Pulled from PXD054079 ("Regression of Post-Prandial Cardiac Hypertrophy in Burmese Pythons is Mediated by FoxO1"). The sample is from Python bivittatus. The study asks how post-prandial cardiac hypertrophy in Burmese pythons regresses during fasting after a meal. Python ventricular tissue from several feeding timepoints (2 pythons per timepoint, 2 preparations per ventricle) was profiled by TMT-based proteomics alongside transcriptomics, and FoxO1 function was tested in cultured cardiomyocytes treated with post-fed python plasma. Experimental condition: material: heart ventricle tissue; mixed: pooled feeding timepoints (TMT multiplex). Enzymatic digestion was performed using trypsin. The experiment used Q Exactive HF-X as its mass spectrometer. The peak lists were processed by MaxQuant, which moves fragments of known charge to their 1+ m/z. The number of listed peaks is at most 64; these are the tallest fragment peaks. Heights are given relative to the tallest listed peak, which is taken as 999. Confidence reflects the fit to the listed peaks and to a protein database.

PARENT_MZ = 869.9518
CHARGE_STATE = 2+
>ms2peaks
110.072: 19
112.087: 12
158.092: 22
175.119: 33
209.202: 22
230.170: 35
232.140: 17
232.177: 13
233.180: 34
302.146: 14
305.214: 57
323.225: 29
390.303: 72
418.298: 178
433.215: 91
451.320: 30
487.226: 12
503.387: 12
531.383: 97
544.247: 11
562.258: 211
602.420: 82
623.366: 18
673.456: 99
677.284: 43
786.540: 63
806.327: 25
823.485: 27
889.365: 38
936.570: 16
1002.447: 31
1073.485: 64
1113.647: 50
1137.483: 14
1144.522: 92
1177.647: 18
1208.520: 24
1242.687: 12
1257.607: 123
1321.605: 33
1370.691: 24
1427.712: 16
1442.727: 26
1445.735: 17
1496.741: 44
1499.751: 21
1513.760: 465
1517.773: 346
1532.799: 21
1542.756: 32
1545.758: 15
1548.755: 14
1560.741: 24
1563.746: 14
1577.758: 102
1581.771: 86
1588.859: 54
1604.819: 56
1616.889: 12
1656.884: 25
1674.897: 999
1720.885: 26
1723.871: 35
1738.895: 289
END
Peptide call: [TMTpro]-LLAALM[Oxidation]EDEGGSGR
ID confidence: near certain
Alternative assignments: none
Modifications: a TMTpro tag on the N-terminus and oxidation on M6
Formula: C66[13C]7H124N18[15N]2O26S
Mass error: -0.1 ppm
Intensity explained: 41%
Cleavages seen: 11 of 13
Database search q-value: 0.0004
From protein: Talin-1 isoform X1 (TLN1, A0A9F2WIY9)
Residues: 593-606
Protein's organism: Python bivittatus
Precursor neutral mass: 1737.889 Da
Order taken from the database: G10-S12
Peak labels: 1738.895 -> precursor, 562.258 -> y6, 418.298 -> b1, 1257.607 -> y13-CH4SO, 673.456 -> b4, 531.383 -> b2, 1144.522 -> y12-CH4SO, 433.215 -> y5, 602.420 -> b3, 390.303 -> a1, 1073.485 -> y11-CH4SO, 786.540 -> b5, 305.214 -> cleaved tag, 1113.647 -> b8-CH4SO, 677.284 -> y7, 889.365 -> y9-CH4SO, 1321.605 -> y13, 175.119 -> y1, 1002.447 -> y10-CH4SO, 806.327 -> y8, 1208.520 -> y12, 158.092 -> y1-NH3, 1177.647 -> b8, 232.140 -> y2, 302.146 -> y3-NH3, 1137.483 -> y11, 503.387 -> a2, 1242.687 -> b9-CH4SO, 112.087 -> imm. R-NH3, 544.247 -> y6-H2O